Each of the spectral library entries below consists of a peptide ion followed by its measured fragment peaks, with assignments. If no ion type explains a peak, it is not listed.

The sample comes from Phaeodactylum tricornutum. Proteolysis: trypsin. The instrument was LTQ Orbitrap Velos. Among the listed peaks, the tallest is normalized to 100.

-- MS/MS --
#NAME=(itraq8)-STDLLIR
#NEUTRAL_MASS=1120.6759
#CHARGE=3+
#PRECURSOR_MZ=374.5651
158.092: 6 [y1-17]
175.119: 47 [y1]
189.086: 4 [TD-28 internal]
199.071: 3 [TD-18 internal]
199.180: 15 [LL-28 internal]
201.124: 11 [DL-28 internal]
201.148: 3 [y3^2+]
217.082: 9 [TD internal]
227.175: 9 [LL internal]
229.120: 6 [DL internal]
271.176: 16 [y2-17]
288.203: 62 [y2]
305.210: 8 [tag ion]
342.201: 4 [DLL internal]
384.260: 6 [y3-17]
392.242: 27 [b1]
401.287: 100 [y3]
475.278: 11 [b2-18]
493.287: 7 [b2]
514.371: 65 [y4]
590.303: 6 [b3-18]
608.316: 60 [b3]
629.397: 42 [y5]
712.435: 3 [y6-18]
721.396: 5 [b4]
730.446: 10 [y6]
Confidence in the match: 99%

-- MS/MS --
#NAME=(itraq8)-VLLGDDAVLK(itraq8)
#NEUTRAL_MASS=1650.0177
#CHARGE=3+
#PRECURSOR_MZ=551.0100
185.164: 3 [VL-28 internal]
213.159: 3 [VL internal]
282.703: 13 [y2^2+]
288.083: 8 [GDD internal]
305.209: 7 [tag ion]
332.238: 5 [y3^2+]
359.119: 3 [GDDA internal]
401.166: 8 [LGDD internal]
404.278: 13 [b1]
451.315: 80 [y1]
517.363: 18 [b2]
564.398: 100 [y2]
630.447: 15 [b3]
663.469: 16 [y3]
734.502: 3 [y4]
917.523: 28 [b6]
988.558: 82 [b7]
1087.625: 35 [b8]
Confidence in the match: 99%

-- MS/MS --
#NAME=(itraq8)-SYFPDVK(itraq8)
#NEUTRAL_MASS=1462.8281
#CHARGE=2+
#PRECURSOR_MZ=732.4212
136.076: 48 [imm. Y]
305.210: 39 [tag ion]
312.155: 14 [PDV internal]
360.154: 9 [FPD internal]
364.247: 8 [a1]
392.242: 100 [b1]
451.315: 97 [y1]
527.311: 45 [a2]
537.296: 30 [b2-18]
550.384: 63 [y2]
555.305: 74 [b2]
674.379: 54 [a3]
702.374: 59 [b3]
762.464: 50 [y4]
914.453: 29 [b5]
Confidence in the match: 98%

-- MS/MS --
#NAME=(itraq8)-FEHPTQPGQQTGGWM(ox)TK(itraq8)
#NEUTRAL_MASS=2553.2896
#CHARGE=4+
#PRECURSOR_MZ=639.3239
101.071: 9 [imm. Q]
159.092: 78 [imm. W]
283.141: 10 [QPG internal]
305.209: 11 [tag ion]
341.197: 19 [y3-18^2+]
350.203: 21 [y3^2+]
359.692: 11 [b3^2+]
434.729: 12 [y4-17^2+]
443.242: 16 [y4^2+]
451.314: 63 [y1]
458.747: 10 [b5^2+]
513.767: 21 [b6-18^2+]
522.772: 45 [b6^2+]
552.363: 100 [y2]
599.812: 16 [b8^2+]
600.311: 16 [b8^2+ iso1]
635.399: 14 [y3-64]
663.838: 42 [b9^2+]
681.389: 13 [y3-18]
699.398: 65 [y3]
718.377: 41 [b3]
727.869: 34 [b10^2+]
778.389: 11 [b11^2+]
797.904: 8 [b12-18^2+]
806.903: 12 [b12^2+]
807.399: 17 [b12^2+ iso1]
826.398: 9 [b13-18^2+]
826.899: 18 [b13-17^2+]
835.415: 89 [b13^2+]
885.477: 8 [y4]
928.447: 8 [b14^2+]
999.525: 13 [y6]
1044.540: 36 [b6]
Confidence in the match: 99%